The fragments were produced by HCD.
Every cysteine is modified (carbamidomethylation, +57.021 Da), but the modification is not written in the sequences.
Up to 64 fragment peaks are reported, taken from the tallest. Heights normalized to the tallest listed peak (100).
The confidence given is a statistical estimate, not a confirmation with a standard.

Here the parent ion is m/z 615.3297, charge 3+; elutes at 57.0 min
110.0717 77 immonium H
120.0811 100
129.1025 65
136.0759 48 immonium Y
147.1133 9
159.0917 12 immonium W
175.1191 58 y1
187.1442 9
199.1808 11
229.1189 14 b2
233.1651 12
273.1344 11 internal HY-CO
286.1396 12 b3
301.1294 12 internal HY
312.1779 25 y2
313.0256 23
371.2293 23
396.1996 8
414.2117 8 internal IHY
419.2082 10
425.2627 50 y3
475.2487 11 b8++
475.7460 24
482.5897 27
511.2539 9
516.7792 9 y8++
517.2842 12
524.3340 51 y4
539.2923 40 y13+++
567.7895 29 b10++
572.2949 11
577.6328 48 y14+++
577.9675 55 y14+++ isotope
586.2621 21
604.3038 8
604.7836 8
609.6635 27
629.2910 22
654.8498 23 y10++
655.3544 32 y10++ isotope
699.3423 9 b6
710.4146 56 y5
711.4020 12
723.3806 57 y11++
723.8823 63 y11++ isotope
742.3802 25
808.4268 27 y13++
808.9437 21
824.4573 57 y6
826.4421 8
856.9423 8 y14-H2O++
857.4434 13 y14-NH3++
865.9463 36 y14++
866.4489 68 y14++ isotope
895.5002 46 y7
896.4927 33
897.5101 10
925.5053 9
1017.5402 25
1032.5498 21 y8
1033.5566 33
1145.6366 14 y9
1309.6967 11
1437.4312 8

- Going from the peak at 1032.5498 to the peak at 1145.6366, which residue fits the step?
  The difference is 113.0868, which corresponds to leucine or isoleucine (L/I), residue mass 113.0841.

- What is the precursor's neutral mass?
  In daltons, 1842.967, from (m/z − 1.00728) × 3.

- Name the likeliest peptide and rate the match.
  #1 LDGIHYLHANWVLHR - 99%